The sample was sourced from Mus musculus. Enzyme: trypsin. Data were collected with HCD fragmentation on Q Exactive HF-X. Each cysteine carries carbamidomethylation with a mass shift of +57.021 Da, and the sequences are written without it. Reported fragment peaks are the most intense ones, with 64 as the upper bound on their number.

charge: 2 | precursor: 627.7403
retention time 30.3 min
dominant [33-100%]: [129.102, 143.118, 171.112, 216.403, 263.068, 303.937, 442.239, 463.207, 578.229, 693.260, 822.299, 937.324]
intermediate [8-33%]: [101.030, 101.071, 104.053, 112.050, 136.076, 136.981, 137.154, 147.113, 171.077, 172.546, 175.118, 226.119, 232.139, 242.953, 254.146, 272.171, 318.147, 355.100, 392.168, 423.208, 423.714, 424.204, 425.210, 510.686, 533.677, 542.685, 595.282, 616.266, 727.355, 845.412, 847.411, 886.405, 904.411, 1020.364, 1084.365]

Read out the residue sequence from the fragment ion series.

A neutral mass of 1253.466 Da follows from the precursor at m/z 627.7403 with charge 2+.

y ions, from the C-terminus, starting at water plus a proton (19.018):
y1 175.118: +156.100 = R
y2 232.139: +57.021 = G
y3 392.168: +160.029 = C(+57.02)
y4 463.207: +71.039 = A
y5 578.229: +115.022 = D
y6 693.260: +115.031 = D
y7 822.299: +129.039 = E
y8 937.324: +115.025 = D
y9 1084.365: +147.041 = M(+15.99)
Intact peptide (MH+) less the final y ion: 170.11 = a gap that could be A + V, or G + L/I

Stepping through the b ions from the N-terminus, beginning from a proton (1.007):
b2 171.112: +170.105 = a gap that could be A + V, or G + L/I
b3 318.147: +147.035 = M(+15.99)

Putting the steps together: [gap 170.105]M(+15.99)DEDDACGR. This is not a full sequence.

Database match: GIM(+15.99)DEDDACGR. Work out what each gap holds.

Gap 170.105 -> GI (170.106)
Total: 1253.465 Da calculated, 1253.466 Da from the precursor.

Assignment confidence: almost certain, 99%
Matched peaks: 175.118: y1; 232.139: y2; 392.168: y3; 463.207: y4; 578.229: y5; 693.260: y6; 822.299: y7; 937.324: y8; 1084.365: y9; 542.685: y9++; 171.112: b2; 318.147: b3; 1020.364: y9-CH4SO; 510.686: y9-CH4SO++; 533.677: y9-H2O++; 143.118: a2; 263.068: int(M(+15.99)D); 104.053: imm(M)